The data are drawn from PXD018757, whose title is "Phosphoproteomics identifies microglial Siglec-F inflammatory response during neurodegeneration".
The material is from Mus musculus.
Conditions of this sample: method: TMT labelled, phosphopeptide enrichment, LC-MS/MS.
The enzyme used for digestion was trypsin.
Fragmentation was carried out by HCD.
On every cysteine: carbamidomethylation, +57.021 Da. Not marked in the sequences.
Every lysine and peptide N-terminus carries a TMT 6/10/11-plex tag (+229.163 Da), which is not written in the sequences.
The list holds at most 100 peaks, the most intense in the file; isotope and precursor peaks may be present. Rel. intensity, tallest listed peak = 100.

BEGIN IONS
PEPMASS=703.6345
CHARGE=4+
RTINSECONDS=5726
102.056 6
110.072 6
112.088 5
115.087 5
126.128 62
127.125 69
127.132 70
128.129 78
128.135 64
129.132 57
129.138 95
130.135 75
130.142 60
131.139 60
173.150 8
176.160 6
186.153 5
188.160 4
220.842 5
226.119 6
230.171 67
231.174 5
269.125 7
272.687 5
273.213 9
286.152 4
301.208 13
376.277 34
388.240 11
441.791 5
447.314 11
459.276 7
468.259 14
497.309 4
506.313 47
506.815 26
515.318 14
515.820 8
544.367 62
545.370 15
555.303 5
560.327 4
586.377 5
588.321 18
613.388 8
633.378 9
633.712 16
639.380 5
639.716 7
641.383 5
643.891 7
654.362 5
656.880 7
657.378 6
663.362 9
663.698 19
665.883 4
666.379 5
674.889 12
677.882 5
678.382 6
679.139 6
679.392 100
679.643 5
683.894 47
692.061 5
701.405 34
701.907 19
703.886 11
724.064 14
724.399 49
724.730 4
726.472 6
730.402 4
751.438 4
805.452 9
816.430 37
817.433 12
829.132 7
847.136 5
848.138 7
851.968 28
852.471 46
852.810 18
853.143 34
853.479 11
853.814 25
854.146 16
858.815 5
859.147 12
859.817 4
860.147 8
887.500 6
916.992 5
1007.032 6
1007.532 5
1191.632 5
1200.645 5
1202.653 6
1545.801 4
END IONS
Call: ASAELDIKDVSDERLS(+79.97)PAK
Certainty: secure
Runners-up: none
Mods: phosphorylation on S16; Calculated monoisotopic mass: 2810.5035 Da; Precursor mass error: +1.9 ppm; Matched intensity: 67%; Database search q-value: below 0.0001; Source protein: Microtubule-associated protein 1B (Map1b, P14873); Taxon: Mus musculus; Residues the ladder does not order: I7-K8, D9-D12, E13-R14, L15-S16
Fragment ions: {"102.06": "imm(E)", "112.09": "imm(R-NH3)", "126.13": "tag reporter", "127.13": "tag reporter", "127.13": "tag reporter", "128.13": "tag reporter", "128.14": "tag reporter", "129.13": "tag reporter", "129.14": "tag reporter", "130.14": "tag reporter", "130.14": "tag reporter", "131.14": "tag reporter", "230.17": "cleaved tag", "231.17": "cleaved tag 13C", "272.69": "y3++", "273.21": "a1", "301.21": "b1", "376.28": "y1", "388.24": "b2", "441.79": "y6-H3PO4++", "447.31": "y2", "459.28": "b3", "506.31": "y7-H3PO4++", "506.82": "y7-H3PO4++ 13C", "544.37": "y3", "545.37": "y3 13C", "555.30": "y7++", "560.33": "a4", "586.38": "DIK internal", "588.32": "b4", "613.39": "y4-H3PO4", "643.89": "b8++", "656.88": "y10-H3PO4++", "657.38": "y10-H3PO4++ 13C", "663.36": "b14+++", "663.70": "b14+++ 13C", "679.14": "precursor-H3PO4++++", "701.41": "b5", "726.47": "y5-H3PO4", "816.43": "b6", "817.43": "b6 13C", "851.97": "b12++", "852.47": "b12++ 13C"}